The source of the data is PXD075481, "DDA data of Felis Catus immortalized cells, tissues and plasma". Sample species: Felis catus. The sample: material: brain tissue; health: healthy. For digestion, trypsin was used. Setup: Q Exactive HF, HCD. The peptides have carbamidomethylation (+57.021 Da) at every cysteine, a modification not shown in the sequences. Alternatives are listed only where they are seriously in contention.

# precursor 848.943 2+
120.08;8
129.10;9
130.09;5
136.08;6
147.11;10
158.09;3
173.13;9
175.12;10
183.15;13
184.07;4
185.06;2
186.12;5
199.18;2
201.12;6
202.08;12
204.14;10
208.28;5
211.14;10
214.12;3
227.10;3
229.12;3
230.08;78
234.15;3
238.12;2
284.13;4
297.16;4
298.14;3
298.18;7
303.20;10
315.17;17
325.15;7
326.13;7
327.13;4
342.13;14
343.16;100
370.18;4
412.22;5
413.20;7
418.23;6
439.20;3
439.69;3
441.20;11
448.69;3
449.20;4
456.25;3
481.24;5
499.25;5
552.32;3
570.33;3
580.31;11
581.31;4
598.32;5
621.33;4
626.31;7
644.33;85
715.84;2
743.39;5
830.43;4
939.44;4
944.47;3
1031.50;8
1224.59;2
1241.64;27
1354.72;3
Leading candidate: NDILPLSNSVPEDVGK
Assignment confidence: 99%
Formula: C73H121N19O27 | Matched intensity: 83% | Taxon: Felis catus | Stretches of unproven order: N1-D2, P5-L6, P11-E12
Labelled peaks: y1-H2O 129.10; y1-NH3 130.09; y1 147.11; int. LS-CO 173.13; int. LP-CO 183.15; y2-H2O 186.12; int. LS 201.12; a2 202.08; y2 204.14; int. LP 211.14; int. PE 227.10; int. DI 229.12; b2 230.08; int. PLS 298.18; y3 303.20; a3 315.17; b3-H2O 325.15; b3-NH3 326.13; int. PED 342.13; b3 343.16; int. PLSN 412.22; int. SVPE 413.20; y4 418.23; int. VPED 441.20; b4 456.25; int. PLSNS 499.25; int. PLSNSV 598.32; y12^2 621.33; y6-H2O 626.31; y6 644.33; y7 743.39; y8 830.43; y9 944.47; y10 1031.50; y12 1241.64; y13 1354.72